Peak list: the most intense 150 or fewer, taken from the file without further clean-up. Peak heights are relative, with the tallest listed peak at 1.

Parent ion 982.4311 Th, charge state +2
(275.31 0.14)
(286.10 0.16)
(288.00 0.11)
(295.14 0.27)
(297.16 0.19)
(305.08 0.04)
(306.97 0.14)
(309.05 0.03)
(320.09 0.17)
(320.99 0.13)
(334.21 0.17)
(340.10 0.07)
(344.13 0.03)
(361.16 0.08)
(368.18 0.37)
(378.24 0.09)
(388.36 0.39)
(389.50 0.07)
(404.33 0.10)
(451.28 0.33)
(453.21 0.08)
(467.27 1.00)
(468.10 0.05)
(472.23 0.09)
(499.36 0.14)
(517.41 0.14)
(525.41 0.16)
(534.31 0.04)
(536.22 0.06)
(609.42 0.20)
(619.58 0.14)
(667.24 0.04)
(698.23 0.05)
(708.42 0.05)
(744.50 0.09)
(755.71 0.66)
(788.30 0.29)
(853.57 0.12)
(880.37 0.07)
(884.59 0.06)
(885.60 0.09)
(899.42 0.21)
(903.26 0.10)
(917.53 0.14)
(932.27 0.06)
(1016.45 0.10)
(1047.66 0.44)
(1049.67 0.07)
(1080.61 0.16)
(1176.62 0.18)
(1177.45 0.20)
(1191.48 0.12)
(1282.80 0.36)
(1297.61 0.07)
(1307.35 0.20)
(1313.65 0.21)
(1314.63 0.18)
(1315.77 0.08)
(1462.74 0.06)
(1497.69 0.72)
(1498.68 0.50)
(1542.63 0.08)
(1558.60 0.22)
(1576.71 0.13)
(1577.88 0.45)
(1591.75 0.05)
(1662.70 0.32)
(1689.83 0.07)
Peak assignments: 275.31 [y2 +QK], 388.36 [y3 +L], 517.41 [y4 +E], 755.71 [y6 +HT], 884.59 [y7 +E], 1047.66 [y8 +Y], 1176.62 [y9 +E], 1313.65 [y10 +H], 1497.69 [y12 +PS], 295.14 [b2 +FM[Oxidation]], 467.27 [b4 +GD], 788.30 [b7 +PSH], 917.53 [b8 +E], 1080.61 [b9 +Y], 1576.71 [b13], 1689.83 [b14 +L], 499.36 [y4-H2O], 334.21 [b3-H2O], 899.42 [b8-H2O], 1191.48 [b10-H2O], 1558.60 [b13-H2O], 536.22 [a5], 389.50 [y3 isotope], 468.10 [b4 isotope], 1314.63 [y10 isotope], 1498.68 [y12 isotope]
Call: FM[Oxidation]GDPSHEYEHTELQK (confidence 99%)
PTMs: oxidation on M2 | Calculated monoisotopic mass: 1962.8418 Da | Mass error: +3.0 ppm | Cleavages seen: 10 of 15 | Taxon: Mus musculus | Precursor neutral mass: 1962.848 Da

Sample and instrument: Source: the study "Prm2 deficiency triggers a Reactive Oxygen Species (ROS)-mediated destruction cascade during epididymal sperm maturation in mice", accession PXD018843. The specimen is from Mus musculus. Enzyme: trypsin. For these measurements the instrument was LTQ Orbitrap Elite and fragmentation was done by CID. Low-resolution MS/MS; allow 0.5 m/z on fragment masses.